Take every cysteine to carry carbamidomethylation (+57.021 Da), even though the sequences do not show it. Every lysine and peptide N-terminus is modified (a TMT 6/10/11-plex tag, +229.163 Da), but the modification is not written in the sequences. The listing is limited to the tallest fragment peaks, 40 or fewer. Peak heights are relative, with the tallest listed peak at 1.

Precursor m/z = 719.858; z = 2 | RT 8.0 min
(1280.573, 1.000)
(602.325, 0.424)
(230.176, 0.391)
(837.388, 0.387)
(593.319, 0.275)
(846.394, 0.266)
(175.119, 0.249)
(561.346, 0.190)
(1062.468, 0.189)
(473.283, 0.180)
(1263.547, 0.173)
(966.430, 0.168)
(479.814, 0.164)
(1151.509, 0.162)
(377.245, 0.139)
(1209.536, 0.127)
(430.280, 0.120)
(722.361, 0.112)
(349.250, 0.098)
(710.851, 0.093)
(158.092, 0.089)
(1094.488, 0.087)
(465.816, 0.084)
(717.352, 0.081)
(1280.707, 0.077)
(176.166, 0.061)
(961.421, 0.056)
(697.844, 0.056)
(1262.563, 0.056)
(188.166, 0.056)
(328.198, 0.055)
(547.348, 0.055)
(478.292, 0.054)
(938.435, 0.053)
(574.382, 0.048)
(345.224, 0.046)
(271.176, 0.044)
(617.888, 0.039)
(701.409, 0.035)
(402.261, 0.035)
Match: FTDEDEQGLR [0.99]
Molecular formula: C58[13C]4H96N15[15N]O23
Calculated monoisotopic mass: 1437.6939 Da
Share of listed intensity explained: 54%
Backbone bonds with an ion: 9 of 9
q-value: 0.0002
Assignments: 158.092 y1-NH3+; 175.119 y1+; 271.176 y2-NH3+; 328.198 y3-NH3+; 345.224 y3+; 349.250 a1+; 377.245 b1+; 473.283 y4+; 478.292 b2+; 593.319 b3+; 602.325 y5+; 710.851 precursor-H2O++; 717.352 y6+; 722.361 b4+; 837.388 b5+; 846.394 y7+; 938.435 a6+; 961.421 y8+; 966.430 b6+; 1062.468 y9+; 1094.488 b7+; 1151.509 b8+

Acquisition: The biological source of the sample is Escherichia coli. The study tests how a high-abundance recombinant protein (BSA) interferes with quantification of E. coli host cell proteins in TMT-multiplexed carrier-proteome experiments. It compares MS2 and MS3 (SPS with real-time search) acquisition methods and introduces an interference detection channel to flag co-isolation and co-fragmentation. Sample details: strain: DH5-alpha; material: cell lysate digest; medium: LB broth. The sample was digested using trypsin. MS/MS on Orbitrap Fusion, fragmentation by HCD.